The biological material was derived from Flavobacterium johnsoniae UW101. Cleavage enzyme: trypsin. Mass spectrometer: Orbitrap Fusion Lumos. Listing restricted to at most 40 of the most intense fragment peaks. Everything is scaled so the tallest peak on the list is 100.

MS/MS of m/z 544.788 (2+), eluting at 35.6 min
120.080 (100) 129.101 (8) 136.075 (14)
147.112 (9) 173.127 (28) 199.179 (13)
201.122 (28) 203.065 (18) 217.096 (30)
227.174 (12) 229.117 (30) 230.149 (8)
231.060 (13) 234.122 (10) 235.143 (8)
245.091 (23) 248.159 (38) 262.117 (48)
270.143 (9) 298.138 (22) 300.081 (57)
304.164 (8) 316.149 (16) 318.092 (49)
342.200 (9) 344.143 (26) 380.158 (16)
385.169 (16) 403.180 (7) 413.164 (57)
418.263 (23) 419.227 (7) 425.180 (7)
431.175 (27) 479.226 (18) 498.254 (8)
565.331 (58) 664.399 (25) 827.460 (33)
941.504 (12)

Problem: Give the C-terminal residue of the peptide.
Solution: Lysine, written K.

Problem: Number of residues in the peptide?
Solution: 9 residues long.

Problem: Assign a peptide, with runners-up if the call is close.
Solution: FNYVFGITK [almost certain]

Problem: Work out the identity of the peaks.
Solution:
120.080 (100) [imm F] 129.101 (8) [y1-H2O] 136.075 (14) [imm Y]
147.112 (9) [y1] 173.127 (28) [unassigned] 199.179 (13) [unassigned]
201.122 (28) [y4-NH3 2+] 203.065 (18) [unassigned] 217.096 (30) [unassigned]
227.174 (12) [unassigned] 229.117 (30) [unassigned] 230.149 (8) [y2-H2O]
231.060 (13) [unassigned] 234.122 (10) [a2] 235.143 (8) [unassigned]
245.091 (23) [b2-NH3] 248.159 (38) [y2] 262.117 (48) [b2]
270.143 (9) [unassigned] 298.138 (22) [unassigned] 300.081 (57) [unassigned]
304.164 (8) [int. VFG] 316.149 (16) [unassigned] 318.092 (49) [unassigned]
342.200 (9) [unassigned] 344.143 (26) [unassigned] 380.158 (16) [unassigned]
385.169 (16) [unassigned] 403.180 (7) [unassigned] 413.164 (57) [unassigned]
418.263 (23) [y4] 419.227 (7) [int. FGIT] 425.180 (7) [b3]
431.175 (27) [unassigned] 479.226 (18) [unassigned] 498.254 (8) [unassigned]
565.331 (58) [y5] 664.399 (25) [y6] 827.460 (33) [y7]
941.504 (12) [y8]

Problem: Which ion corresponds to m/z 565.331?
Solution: Ion y5 is the peak at m/z 565.331: the last 5 residues (FGITK), charge 1+.